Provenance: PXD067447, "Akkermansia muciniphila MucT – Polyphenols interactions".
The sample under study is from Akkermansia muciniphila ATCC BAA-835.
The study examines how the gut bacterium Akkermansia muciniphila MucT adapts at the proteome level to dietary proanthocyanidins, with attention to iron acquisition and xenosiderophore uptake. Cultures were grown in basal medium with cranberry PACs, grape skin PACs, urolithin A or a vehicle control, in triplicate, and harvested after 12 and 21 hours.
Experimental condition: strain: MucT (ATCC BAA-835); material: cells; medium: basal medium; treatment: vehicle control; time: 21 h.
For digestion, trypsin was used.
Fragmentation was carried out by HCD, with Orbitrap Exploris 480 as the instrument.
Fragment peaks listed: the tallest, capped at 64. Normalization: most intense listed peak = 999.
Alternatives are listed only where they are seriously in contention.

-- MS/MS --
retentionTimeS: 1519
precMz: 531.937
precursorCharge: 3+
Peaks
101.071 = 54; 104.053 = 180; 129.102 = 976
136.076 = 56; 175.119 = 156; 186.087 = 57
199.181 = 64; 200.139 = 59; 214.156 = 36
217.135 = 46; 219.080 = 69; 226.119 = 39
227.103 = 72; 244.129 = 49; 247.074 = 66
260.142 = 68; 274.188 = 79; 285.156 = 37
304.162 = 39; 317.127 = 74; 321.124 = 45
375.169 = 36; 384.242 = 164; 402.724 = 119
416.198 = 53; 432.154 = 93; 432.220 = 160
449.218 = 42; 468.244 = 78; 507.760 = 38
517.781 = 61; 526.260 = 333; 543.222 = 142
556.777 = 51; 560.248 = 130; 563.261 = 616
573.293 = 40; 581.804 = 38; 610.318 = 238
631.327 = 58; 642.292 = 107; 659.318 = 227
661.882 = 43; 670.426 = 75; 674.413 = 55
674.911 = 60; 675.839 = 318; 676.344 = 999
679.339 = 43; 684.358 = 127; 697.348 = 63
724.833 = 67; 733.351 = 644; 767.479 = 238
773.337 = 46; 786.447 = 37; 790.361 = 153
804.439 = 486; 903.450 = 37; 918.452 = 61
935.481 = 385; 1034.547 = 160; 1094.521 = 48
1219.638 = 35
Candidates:
1) KDMGQVMKLMQER	very strong
Modifications: none
Chemical formula: C65H116N20O20S3
Monoisotopic mass: 1592.7837 Da
Matched intensity: 74%
Bond coverage: 12 of 12
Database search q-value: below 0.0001
Source protein: GatB/YqeY domain protein (Amuc_0067, B2ULC3)
Position in protein: 127-139
Protein's organism: Akkermansia muciniphila
Order not shown by the fragments: none
Assignments: y1 (175.119), y2 (304.162), y3 (432.220), y4 (563.261), y5 (676.344), y6 (804.439), y6^2 (402.724), y7 (935.481), y7^2 (468.244), y8 (1034.547), y8^2 (517.781), y9^2 (581.804), y10 (1219.638), y10^2 (610.318), y11^2 (675.839), y12^2 (733.351), b2 (244.129), b3 (375.169), b5 (560.248), b6 (659.318), b7 (790.361), b8 (918.452), y9-NH3^2 (573.293), y12-NH3^2 (724.833), b2-H2O (226.119), b2-NH3 (227.103), b5-NH3 (543.222), b6-NH3 (642.292), b7-NH3 (773.337), b9-NH3^2 (507.760), a6 (631.327), p-NH3^3 (526.260), internal GQ (186.087), internal DM-CO (219.080), internal DM (247.074), internal MK (260.142), internal GQV (285.156), internal MGQ (317.127), internal MGQV (416.198), internal DMGQ (432.154), Q immonium (101.071), M immonium (104.053)